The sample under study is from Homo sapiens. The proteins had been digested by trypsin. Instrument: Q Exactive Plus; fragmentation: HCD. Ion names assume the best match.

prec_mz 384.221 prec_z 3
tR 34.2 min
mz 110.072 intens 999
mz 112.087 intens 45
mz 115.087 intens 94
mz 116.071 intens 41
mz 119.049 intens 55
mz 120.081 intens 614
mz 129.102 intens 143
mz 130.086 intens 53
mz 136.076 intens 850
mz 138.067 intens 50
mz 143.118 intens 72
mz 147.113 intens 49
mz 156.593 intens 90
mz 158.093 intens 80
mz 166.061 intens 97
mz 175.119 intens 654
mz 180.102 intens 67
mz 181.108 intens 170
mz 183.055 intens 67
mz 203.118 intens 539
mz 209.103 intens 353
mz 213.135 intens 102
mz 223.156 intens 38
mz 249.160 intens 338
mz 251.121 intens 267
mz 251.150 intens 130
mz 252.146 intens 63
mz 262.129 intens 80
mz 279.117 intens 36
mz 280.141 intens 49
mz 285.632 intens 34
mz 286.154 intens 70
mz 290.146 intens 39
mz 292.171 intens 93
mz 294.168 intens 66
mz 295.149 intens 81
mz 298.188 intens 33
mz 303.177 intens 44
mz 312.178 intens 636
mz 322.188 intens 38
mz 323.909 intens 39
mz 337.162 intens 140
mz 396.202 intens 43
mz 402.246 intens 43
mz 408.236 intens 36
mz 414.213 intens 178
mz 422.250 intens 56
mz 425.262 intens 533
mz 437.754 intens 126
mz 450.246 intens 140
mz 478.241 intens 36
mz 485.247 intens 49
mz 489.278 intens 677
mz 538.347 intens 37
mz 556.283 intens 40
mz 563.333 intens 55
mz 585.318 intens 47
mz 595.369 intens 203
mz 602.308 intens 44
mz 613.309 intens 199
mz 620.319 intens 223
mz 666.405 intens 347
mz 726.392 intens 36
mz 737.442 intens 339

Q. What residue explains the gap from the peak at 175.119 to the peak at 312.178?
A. It works out to 137.059, which fits histidine (H) (residue mass 137.059).

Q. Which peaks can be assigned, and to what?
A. 175.119 -> y1 +R, 312.178 -> y2 +H, 156.593 -> y2^2, 425.262 -> y3 +I, 213.135 -> y3^2, 538.347 -> y4 +I, 595.369 -> y5 +G, 298.188 -> y5^2, 666.405 -> y6 +A, 737.442 -> y7 +A, 437.754 -> y8^2 +H, 292.171 -> y8^3, 414.213 -> b3 +YIH, 485.247 -> b4 +A, 556.283 -> b5 +A, 613.309 -> b6 +G, 726.392 -> b7 +I, 158.093 -> y1-NH3, 294.168 -> y2-H2O, 295.149 -> y2-NH3, 408.236 -> y3-NH3, 396.202 -> b3-H2O, 249.160 -> a2, 585.318 -> a6, 181.108 -> int HA-CO, 209.103 -> int HA, 223.156 -> int IH-CO, 251.150 -> int IH, 280.141 -> int HAA, 322.188 -> int IHA, 337.162 -> int HAAG, 110.072 -> imm. H, 112.087 -> imm. R-NH3, 136.076 -> imm. Y

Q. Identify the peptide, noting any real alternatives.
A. YIHAAGIIHR
Est. probability: 99%
Next best: none close